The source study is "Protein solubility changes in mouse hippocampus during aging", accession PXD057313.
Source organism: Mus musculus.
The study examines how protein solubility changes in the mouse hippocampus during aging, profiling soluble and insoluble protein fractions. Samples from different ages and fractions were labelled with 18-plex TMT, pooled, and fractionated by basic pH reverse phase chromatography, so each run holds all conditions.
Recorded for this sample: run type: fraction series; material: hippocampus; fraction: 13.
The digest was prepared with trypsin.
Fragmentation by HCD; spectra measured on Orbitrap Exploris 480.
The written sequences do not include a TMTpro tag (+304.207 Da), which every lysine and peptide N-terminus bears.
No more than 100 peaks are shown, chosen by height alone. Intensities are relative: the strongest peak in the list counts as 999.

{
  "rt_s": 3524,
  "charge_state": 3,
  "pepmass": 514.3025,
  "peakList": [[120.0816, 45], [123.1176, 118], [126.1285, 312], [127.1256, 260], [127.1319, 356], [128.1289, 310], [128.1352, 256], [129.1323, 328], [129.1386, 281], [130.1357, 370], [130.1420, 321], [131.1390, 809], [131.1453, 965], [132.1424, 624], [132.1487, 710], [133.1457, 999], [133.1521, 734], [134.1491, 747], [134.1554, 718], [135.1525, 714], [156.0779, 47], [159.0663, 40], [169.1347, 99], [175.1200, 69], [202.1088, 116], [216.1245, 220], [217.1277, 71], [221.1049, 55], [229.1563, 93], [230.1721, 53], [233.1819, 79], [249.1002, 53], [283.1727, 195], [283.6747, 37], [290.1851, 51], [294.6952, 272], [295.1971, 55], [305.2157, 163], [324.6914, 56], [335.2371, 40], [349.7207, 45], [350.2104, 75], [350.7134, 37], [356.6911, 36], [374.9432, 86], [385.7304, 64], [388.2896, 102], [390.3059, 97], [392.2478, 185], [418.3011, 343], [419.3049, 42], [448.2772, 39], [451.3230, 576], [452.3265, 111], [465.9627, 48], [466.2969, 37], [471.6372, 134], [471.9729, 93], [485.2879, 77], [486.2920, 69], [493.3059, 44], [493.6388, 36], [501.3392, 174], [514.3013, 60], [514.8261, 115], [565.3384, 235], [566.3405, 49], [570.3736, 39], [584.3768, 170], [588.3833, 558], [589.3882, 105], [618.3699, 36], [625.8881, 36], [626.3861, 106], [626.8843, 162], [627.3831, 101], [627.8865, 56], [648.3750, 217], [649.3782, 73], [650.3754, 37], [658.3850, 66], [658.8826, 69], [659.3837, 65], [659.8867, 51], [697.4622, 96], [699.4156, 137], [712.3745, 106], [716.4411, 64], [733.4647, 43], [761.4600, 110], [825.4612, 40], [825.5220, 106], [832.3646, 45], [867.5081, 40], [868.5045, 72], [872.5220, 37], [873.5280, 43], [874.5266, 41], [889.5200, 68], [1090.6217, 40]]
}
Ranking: {"LM[Oxidation]M[Oxidation]LQHK": "99%"}
PTMs: oxidation on M2 and oxidation on M3
Chemical formula: C55[13C]14H119N13[15N]4O17S2
Monoisotopic mass: 1539.8762 Da
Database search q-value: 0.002
Taxon: Mus musculus
Observed mass: 1539.886 Da
Order not fixed by the main ion series: none
Peak identities: reporter (126.1285), reporter (127.1256), reporter (127.1319), reporter (128.1289), reporter (128.1352), reporter (129.1323), reporter (129.1386), reporter (130.1357), reporter (130.1420), reporter (131.1390), reporter (131.1453), reporter (132.1424), reporter (132.1487), reporter (133.1457), reporter (133.1521), reporter (134.1491), reporter (134.1554), reporter (135.1525), y2++ (294.6952), y2++ isotope (295.1971), tag ion (305.2157), y3-NH3++ (350.2104), y3-NH3++ isotope (350.7134), a1 (390.3059), b1 (418.3011), b1 isotope (419.3049), y1 (451.3230), y1 isotope (452.3265), b2-CH4SO (501.3392), prec+++ (514.3013), b2 (565.3384), b2 isotope (566.3405), y2-H2O (570.3736), y2 (588.3833), y2 isotope (589.3882), b3-CH4SO (648.3750), b3-CH4SO isotope (649.3782), b3-CH4SO 2nd isotope (650.3754), y3-NH3 (699.4156), b3 (712.3745), y3 (716.4411), b4-CH4SO (761.4600), b4 (825.4612), b5-CH4SO (889.5200)